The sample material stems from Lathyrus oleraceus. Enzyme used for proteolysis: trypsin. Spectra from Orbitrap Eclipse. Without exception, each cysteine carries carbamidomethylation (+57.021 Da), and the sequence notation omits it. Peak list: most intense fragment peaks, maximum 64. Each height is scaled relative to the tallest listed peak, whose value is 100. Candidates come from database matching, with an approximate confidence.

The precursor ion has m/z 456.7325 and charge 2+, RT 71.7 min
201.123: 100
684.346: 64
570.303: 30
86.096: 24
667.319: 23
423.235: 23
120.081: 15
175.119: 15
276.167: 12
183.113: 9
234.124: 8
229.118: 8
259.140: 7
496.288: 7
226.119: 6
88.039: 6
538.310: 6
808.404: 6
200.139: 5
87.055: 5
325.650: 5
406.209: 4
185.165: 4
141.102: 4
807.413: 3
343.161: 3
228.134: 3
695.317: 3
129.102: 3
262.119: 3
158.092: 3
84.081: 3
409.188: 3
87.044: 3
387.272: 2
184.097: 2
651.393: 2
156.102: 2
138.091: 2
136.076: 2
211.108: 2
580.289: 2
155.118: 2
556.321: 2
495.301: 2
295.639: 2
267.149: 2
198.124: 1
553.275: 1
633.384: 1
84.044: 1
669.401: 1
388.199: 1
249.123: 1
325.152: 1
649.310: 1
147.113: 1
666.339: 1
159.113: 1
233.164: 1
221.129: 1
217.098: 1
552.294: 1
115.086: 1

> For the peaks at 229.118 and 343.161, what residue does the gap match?
Observed difference: 114.043. Matching residue: asparagine (N). Residue mass: 114.043.

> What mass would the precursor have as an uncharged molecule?
911.450 Da, i.e. (m/z − 1.00728) × 2.

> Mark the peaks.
{"immonium L/I": 86.096, "immonium N": 87.055, "a1": 88.039, "immonium F": 120.081, "y1-NH3": 158.092, "y1": 175.119, "internal-LN-CO": 200.139, "a2": 201.123, "b2-H2O": 211.108, "internal-FT-CO": 221.129, "internal-LN": 228.134, "b2": 229.118, "internal-NF-CO": 234.124, "internal-FT": 249.123, "y2-NH3": 259.140, "internal-NF": 262.119, "y2": 276.167, "b3-H2O": 325.152, "b3": 343.161, "y3-NH3": 406.209, "internal-NFF": 409.188, "y3": 423.235, "y4-H2O": 552.294, "y4-NH3": 553.275, "y4": 570.303, "y5-H2O": 666.339, "y5-NH3": 667.319, "y5": 684.346}

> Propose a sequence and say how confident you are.
N[+0.9840]LNFFTR 0.98